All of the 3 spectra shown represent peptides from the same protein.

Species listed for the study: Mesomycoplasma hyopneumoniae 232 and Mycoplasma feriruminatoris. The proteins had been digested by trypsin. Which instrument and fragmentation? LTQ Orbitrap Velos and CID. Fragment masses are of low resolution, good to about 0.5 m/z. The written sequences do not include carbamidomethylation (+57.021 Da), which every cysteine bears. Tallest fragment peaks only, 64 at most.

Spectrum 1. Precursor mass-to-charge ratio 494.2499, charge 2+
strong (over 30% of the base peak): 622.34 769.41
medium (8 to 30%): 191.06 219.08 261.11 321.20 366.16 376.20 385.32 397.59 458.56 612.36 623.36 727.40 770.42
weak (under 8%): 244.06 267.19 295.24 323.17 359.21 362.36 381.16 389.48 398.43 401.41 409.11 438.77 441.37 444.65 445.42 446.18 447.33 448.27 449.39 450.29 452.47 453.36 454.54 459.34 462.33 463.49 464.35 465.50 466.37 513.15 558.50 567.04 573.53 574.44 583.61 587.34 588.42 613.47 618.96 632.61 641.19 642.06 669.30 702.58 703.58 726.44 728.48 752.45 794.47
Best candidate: AFFFVDNK
Certainty: confident
Matched peaks: 261.11 [y2], 376.20 [y3], 622.34 [y5], 769.41 [y6], 385.32 [y6 2+], 219.08 [b2], 366.16 [b3], 612.36 [b5], 727.40 [b6], 359.21 [y3-NH3], 191.06 [a2], 613.47 [b5 13C], 623.36 [y5 13C], 728.48 [b6 13C], 770.42 [y6 13C]

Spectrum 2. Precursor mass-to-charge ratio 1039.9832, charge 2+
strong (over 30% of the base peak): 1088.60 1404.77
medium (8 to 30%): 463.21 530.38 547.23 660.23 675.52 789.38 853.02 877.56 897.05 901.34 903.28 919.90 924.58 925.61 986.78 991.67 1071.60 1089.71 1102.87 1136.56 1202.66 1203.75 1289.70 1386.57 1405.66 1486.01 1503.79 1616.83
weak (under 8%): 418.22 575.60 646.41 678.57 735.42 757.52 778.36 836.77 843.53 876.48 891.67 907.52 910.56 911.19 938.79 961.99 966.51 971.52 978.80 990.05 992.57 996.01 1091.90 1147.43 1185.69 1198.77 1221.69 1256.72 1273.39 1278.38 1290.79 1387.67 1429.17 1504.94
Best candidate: LYWIVDSNPDSEINNGDK
Certainty: confident
Matched peaks: 547.23 [y5], 660.23 [y6], 789.38 [y7], 876.48 [y8], 1088.60 [y10], 1202.66 [y11], 1289.70 [y12], 1404.77 [y13], 1503.79 [y14], 1616.83 [y15], 463.21 [b3], 675.52 [b5], 877.56 [b7], 530.38 [y5-NH3], 1386.57 [y13-H2O], 991.67 [b8 or y9], 1071.60 [b9-NH3 or y10-NH3], 1089.71 [y10 13C], 1405.66 [y13 13C]

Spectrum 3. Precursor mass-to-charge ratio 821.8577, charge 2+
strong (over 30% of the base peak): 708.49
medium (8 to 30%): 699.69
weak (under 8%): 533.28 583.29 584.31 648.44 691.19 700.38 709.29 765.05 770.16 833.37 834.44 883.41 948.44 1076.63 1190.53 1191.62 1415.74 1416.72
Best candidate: NLPQNQDGQDENDR
Certainty: confident
Matched peaks: 533.28 [y4], 833.37 [y7], 948.44 [y8], 1190.53 [y10], 1415.74 [y12], 708.49 [y12 2+], 765.05 [y13 2+], 699.69 [y12-H2O 2+], 834.44 [y7 13C], 1191.62 [y10 13C], 1416.72 [y12 13C]

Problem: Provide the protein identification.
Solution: Lipoprotein (mhp436, Q600L9, Mesomycoplasma hyopneumoniae).

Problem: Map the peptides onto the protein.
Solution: NLPQNQDGQDENDR (223-236), AFFFVDNK (382-389), LYWIVDSNPDSEINNGDK (406-423).

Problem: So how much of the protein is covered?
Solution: Sequence coverage: 40/636 residues, 6%.